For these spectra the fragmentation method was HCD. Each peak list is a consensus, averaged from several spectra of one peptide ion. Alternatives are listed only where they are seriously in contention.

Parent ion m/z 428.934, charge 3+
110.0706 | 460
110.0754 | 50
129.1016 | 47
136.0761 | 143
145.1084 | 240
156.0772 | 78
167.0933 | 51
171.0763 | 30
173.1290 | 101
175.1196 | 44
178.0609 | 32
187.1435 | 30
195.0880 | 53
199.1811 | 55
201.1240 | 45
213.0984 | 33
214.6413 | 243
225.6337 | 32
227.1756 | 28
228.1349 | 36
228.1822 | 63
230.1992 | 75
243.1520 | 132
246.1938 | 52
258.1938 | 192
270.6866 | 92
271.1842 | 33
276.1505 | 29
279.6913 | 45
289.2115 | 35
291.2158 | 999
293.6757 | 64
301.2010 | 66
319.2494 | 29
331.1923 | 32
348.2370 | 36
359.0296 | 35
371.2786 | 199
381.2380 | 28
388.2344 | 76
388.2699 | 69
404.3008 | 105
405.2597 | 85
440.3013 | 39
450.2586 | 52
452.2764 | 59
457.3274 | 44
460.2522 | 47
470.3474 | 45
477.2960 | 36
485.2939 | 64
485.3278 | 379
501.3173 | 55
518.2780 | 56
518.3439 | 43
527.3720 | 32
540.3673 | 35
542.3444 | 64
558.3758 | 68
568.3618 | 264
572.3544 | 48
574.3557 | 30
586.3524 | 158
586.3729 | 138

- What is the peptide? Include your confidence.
  - [+144.1021]-LLNTLTGHK[+144.1021], confident

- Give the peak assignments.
  imm H 110.0706
cleaved tag 145.1084
int GH-CO 167.0933
int GH 195.0880
y2^2 214.6413
int LN 228.1349
a1 230.1992
y3^2 243.1520
b1 258.1938
y1 291.2158
y4^2 293.6757
b2 371.2786
a3 457.3274
y3 485.2939
a4 558.3758
b4-H2O 568.3618
b4 586.3729